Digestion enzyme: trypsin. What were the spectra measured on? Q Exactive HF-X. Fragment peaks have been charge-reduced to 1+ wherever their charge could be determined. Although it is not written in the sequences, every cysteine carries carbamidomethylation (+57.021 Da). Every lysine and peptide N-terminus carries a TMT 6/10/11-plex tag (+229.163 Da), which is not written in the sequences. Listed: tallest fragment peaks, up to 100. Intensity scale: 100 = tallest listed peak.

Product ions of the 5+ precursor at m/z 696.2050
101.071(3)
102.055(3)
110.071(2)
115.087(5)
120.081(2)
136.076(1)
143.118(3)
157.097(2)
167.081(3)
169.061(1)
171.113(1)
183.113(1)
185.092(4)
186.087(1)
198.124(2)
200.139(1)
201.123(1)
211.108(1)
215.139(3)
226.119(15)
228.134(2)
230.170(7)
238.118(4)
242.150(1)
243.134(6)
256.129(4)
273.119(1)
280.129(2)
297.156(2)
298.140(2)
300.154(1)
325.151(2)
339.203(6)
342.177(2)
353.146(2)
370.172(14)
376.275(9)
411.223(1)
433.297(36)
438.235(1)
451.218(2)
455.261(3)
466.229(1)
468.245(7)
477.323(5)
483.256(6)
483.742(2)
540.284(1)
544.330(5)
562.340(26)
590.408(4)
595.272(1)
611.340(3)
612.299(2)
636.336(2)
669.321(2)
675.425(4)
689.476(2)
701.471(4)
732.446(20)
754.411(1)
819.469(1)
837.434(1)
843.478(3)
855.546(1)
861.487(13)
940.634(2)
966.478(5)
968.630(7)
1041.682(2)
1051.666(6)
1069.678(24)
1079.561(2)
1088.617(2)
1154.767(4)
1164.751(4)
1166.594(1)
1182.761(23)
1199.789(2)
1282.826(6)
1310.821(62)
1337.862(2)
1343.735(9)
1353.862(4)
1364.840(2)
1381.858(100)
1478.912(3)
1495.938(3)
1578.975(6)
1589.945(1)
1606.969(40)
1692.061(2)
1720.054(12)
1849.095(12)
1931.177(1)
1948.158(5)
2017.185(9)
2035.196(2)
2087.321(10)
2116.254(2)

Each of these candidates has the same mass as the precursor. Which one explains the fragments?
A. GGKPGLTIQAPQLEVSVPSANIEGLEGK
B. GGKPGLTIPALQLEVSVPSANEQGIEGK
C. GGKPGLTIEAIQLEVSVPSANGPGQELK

GGKPGLTIQAPQLEVSVPSANIEGLEGK, option A.

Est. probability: 99%
Annotated peaks: 1381.858 b10, 1310.821 b9, 1606.969 b12, 433.297 y2, 562.340 y3, 1069.678 b7, 1182.761 b8, 732.446 y5, 226.119 int. PQ, 370.172 int. PSAN, 861.487 y6, 1720.054 b13, 1849.095 b14, 2017.185 b16-18, 376.275 y1, 1343.735 y11, 230.170 whole tag, 468.245 int. PQLE, 968.630 b6, 483.256 int. PSANI, 1282.826 a9, 1051.666 b7-18, 339.203 int. PQL, 1578.975 a12, 243.134 int. LE, 1948.158 b15, 544.330 y3-18, 675.425 y4, 1154.767 a8, 701.471 b3, 1164.751 b8-18, 238.118 int. PSA-18, 1353.862 a10, 185.092 int. PS, 256.129 int. PSA, 102.055 E immonium, 143.118 int. GL-28, 1478.912 b11, 167.081 int. PS-18, 843.478 y6-18, 101.071 Q immonium, 215.139 int. LT, 1364.840 b10-17, 198.124 int. PQ-28, 612.299 int. PSANIE, 2116.254 b17-18, 1088.617 y8, 297.156 int. QAP, 2035.196 b16, 940.634 a6, 1692.061 a13, 1041.682 a7, 157.097 int. PS-28, 228.134 int. NI, 200.139 int. NI-28, 171.113 int. GL, 300.154 int. IEG, 1589.945 b12-17, 273.119 int. SAN, 186.087 int. AN, 242.150 int. IQ, 855.546 b5